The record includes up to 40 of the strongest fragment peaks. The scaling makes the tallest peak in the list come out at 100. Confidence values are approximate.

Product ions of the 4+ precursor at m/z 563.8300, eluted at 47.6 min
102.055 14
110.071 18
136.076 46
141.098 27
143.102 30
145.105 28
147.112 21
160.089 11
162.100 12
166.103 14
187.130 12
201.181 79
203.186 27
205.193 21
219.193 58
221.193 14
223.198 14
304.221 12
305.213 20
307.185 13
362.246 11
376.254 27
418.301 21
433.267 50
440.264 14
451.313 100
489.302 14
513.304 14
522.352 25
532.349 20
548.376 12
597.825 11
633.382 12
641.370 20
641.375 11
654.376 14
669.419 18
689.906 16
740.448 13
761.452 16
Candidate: (itraq8)-QVTQLAIDTEERLK(itraq8) 99%
Elemental formula: C84[13C]14H170N26[15N]2O31 | Precursor mass error: -3.9 ppm | Backbone bonds with an ion: 8 of 13 | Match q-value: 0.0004 | Source protein: Eukaryotic translation initiation factor 4 gamma 1 (EIF4G1, Q04637) | Protein's organism: Homo sapiens | Neutral mass: 2251.291 Da | Residues the ladder does not order: D8-L13
Peak labels: 451.31 = y1, 597.83 = y7(2+), 654.38 = y8(2+), 689.91 = y9(2+), 433.27 = b1, 532.35 = b2, 633.38 = b3, 761.45 = b4, 102.06 = immonium E, 305.21 = tag ion

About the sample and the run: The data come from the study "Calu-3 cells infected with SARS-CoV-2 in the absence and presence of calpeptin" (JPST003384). The biological source of the sample is Homo sapiens. Recorded for this sample: strain: Calu-3; material: cells. The sample was digested using trypsin. The peptides were measured on TripleTOF 5600.